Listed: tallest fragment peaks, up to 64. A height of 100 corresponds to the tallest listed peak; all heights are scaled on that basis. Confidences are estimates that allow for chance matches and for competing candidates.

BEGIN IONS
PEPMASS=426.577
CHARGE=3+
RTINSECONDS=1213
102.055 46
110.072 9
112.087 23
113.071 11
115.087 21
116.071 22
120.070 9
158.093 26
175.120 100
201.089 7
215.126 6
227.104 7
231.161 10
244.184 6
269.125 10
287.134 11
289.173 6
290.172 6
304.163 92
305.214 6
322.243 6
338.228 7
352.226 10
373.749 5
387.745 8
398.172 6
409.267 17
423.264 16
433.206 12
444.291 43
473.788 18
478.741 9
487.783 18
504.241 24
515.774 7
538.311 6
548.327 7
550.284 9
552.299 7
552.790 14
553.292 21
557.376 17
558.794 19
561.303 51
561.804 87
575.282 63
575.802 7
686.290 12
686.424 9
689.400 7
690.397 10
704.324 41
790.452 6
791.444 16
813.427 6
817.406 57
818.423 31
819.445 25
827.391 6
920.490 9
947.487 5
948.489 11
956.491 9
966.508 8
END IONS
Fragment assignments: [(175.12, "y1"), (304.16, "y2"), (433.21, "y3"), (504.24, "y4"), (575.28, "y5"), (704.32, "y6"), (817.41, "y7"), (231.16, "b1^2"), (352.23, "b3^2"), (387.75, "b4^2"), (423.26, "b5^2"), (487.78, "b6^2"), (158.09, "y1-NH3"), (287.13, "y2-NH3"), (557.38, "b2-NH3"), (686.42, "b3-NH3"), (201.09, "internal EA"), (102.06, "imm. E"), (112.09, "imm. R-NH3"), (305.21, "intact tag")]
Interpretation: (tmtpro)-RLEAAEER, almost certain, 99%
Modifications: a TMTpro tag on the N-terminus
Formula: C47[13C]7H93N15[15N]2O18
Backbone bonds with an ion: 7 of 7
Organism: Mus musculus
Observed mass: 1276.709 Da

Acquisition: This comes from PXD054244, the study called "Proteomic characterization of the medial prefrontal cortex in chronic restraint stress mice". The sample under study is from Mus musculus. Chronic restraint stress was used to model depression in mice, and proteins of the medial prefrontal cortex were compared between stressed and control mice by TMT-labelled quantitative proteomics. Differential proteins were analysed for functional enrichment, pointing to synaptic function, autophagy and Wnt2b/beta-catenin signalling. Proteolytic enzyme: trypsin. Which instrument? Orbitrap Fusion Lumos.